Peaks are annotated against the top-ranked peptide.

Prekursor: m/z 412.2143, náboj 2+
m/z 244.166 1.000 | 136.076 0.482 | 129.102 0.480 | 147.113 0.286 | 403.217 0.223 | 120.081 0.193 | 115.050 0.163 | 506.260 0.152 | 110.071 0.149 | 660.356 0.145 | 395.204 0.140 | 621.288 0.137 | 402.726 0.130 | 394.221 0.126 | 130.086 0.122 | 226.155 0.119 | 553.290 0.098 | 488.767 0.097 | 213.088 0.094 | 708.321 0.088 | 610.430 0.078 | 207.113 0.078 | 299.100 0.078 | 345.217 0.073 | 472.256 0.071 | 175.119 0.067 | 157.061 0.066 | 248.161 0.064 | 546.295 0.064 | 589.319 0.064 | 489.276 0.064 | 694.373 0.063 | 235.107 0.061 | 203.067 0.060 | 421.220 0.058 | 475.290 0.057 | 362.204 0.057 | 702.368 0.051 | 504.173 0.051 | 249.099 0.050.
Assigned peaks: 136.076 [imm. Y], 129.102 [y1-H2O], 147.113 [y1], 660.356 [y6], 130.086 [y1-NH3], 207.113 [a2], 589.319 [y5], 235.107 [b2]
ID: YAELEAK (prob. 0.90)
Precursor error: +2.1 ppm | Cleavages seen: 3 of 6 | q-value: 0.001 | Protein match: OmpA/MotB domain protein (Celly_2774, F0RB14) | Position in protein: 26-32 | Species: Cellulophaga lytica | Precursor neutral mass: 822.414 Da

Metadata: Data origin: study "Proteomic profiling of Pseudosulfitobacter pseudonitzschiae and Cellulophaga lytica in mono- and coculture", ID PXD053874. The study's record names Cellulophaga lytica and Pseudosulfitobacter pseudonitzschiae. The sample: material: cells from agar colonies; medium: RMAR agar (1.2% agar). Peptides were produced with trypsin as the protease. The instrument was Orbitrap Exploris 480, and the fragmentation method was HCD.